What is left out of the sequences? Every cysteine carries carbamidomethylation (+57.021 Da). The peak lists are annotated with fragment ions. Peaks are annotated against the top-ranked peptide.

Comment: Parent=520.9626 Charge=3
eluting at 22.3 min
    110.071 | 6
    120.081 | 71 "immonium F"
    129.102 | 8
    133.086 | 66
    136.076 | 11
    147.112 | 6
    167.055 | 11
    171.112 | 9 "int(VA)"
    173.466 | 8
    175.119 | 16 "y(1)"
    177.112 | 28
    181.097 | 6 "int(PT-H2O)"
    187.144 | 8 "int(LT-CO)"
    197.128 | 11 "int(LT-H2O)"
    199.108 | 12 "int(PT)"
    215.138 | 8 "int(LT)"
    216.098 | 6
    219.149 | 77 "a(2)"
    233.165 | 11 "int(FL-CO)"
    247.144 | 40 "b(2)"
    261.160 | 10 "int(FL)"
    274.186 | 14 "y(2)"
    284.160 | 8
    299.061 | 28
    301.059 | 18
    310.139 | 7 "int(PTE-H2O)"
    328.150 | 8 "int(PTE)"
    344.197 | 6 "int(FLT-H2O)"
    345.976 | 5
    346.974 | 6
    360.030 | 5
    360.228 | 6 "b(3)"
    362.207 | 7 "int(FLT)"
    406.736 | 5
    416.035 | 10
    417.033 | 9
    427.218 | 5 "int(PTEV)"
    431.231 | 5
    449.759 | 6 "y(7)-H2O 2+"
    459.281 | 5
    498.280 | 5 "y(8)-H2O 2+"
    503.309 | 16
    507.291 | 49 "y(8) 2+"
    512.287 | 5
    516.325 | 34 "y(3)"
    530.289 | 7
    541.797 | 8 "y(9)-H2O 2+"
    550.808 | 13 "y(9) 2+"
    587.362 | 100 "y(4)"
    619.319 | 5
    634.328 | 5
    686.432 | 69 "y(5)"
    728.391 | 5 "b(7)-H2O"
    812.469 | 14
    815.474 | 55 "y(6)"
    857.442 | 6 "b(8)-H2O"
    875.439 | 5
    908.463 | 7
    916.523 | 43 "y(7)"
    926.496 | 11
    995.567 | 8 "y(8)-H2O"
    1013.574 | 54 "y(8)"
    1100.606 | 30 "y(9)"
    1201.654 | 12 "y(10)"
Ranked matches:
1. VFLTSPTEVAK[+114.0429]VR - high
Modifications: a diglycine remnant of ubiquitin on K11
Monoisotopic mass: 1559.8671 Da
Error: -0.7 ppm
Explained intensity: 72%
Bonds covered: 11 of 12
Observed mass: 1559.866 Da

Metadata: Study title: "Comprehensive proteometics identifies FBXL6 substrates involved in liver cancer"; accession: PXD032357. The material is from Mus musculus. The sample: material: liver tissue; health: normal tissue. Proteins were subjected to digestion with trypsin. Recorded with HCD fragmentation (instrument: Orbitrap Fusion).